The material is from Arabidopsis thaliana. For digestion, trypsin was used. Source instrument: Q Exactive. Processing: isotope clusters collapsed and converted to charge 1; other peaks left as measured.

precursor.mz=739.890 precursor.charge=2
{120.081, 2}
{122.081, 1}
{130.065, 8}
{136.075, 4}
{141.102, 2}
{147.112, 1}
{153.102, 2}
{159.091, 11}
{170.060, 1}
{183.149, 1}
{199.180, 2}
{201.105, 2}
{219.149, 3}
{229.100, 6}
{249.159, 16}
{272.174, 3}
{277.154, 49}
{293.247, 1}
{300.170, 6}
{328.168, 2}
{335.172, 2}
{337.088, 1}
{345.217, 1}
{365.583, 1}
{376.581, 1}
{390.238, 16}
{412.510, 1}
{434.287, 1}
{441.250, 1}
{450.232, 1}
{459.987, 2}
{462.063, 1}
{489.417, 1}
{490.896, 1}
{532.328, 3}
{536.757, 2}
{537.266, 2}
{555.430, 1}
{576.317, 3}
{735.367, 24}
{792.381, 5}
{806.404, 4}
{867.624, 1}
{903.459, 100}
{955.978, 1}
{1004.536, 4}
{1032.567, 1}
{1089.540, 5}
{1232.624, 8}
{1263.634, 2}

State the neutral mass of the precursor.
1477.765 Da, obtained as 2 × (m/z − 1.00728).

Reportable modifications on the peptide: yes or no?
Nope.

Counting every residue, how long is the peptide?
13 amino acid residues.

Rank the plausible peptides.
LYLWPAPTTTGMK - 0.99

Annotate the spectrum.
147.112 y1, 335.172 y3, 537.266 y5, 735.367 y7, 806.404 y8, 903.459 y9, 1089.540 y10, 277.154 b2, 390.238 b3, 576.317 b4, 536.757 y10-NH3²⁺, 249.159 a2, 272.174 LW-CO internal, 300.170 LW internal, 136.075 immonium Y, 159.091 immonium W

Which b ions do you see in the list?
b2, b3 and b4.